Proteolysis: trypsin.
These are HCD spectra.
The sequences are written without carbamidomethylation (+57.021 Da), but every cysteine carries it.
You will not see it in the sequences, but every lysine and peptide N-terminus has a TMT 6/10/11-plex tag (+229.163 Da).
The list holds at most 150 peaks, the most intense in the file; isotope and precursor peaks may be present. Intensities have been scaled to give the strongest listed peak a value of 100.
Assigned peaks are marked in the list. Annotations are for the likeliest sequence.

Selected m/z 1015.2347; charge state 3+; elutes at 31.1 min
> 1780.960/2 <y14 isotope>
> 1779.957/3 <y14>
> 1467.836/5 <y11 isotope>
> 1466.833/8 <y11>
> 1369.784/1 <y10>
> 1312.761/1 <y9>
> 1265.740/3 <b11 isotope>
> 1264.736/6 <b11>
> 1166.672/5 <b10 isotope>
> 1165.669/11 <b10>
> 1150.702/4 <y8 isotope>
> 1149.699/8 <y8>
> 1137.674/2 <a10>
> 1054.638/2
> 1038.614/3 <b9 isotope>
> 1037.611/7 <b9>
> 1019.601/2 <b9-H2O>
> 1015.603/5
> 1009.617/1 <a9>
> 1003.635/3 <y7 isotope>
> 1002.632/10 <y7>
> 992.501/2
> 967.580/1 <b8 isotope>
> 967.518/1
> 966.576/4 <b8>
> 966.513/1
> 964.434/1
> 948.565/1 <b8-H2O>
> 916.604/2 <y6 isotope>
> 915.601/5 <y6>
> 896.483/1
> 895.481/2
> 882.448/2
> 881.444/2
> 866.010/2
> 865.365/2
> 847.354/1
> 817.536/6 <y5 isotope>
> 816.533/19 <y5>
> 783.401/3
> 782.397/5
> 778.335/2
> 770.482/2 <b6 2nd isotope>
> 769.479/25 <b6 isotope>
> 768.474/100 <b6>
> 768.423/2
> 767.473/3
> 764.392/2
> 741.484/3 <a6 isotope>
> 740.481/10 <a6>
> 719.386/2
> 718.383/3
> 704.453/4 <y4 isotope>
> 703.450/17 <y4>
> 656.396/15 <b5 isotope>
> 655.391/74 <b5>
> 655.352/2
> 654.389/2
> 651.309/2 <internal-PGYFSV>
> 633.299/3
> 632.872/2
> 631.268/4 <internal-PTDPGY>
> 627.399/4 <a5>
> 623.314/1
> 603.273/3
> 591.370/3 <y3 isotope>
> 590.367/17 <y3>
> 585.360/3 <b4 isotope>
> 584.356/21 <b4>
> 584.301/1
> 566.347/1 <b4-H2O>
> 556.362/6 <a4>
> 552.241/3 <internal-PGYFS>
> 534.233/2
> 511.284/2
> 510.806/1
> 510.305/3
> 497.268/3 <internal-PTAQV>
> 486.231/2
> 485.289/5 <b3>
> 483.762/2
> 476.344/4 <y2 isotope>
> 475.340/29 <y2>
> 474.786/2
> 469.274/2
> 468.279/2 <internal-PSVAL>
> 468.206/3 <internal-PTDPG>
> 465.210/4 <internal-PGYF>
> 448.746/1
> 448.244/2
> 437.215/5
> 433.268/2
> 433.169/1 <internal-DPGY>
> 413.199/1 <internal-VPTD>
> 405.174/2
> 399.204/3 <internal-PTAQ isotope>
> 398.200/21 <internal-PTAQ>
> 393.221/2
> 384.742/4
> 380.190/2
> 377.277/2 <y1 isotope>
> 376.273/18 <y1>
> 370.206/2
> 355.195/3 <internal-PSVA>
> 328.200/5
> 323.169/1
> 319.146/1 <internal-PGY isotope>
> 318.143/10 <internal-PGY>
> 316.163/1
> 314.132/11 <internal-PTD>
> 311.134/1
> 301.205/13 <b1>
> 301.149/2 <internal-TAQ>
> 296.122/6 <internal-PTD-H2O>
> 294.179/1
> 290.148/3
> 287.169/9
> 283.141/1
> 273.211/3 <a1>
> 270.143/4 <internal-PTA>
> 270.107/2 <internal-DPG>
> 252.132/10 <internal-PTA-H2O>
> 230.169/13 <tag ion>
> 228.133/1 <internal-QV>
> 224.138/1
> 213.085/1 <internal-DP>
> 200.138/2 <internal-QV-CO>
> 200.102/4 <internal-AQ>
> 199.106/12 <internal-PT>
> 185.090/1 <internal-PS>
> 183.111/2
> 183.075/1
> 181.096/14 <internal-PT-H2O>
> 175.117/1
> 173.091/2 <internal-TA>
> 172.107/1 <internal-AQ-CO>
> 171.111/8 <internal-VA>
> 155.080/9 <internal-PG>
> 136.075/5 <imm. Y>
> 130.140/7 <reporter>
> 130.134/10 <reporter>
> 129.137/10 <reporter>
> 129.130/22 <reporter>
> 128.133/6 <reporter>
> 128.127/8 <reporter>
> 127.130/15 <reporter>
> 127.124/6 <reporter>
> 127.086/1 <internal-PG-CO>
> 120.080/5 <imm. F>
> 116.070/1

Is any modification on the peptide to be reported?
The answer is no.

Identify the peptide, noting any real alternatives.
APSVALPTAQVPTDPGYFSVLLDVK
Conf.: 99%
Other candidates: none close

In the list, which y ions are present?
y1, y2, y3, y4, y5, y6, y7, y8, y9, y10, y11 and y14.

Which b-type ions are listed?
b1, b3, b4, b5, b6, b8, b9, b10 and b11.

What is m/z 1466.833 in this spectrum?
The peak at m/z 1466.833 is y11: the last 11 residues (PGYFSVLLDVK), charge 1+.

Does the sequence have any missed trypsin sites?
Count: 0.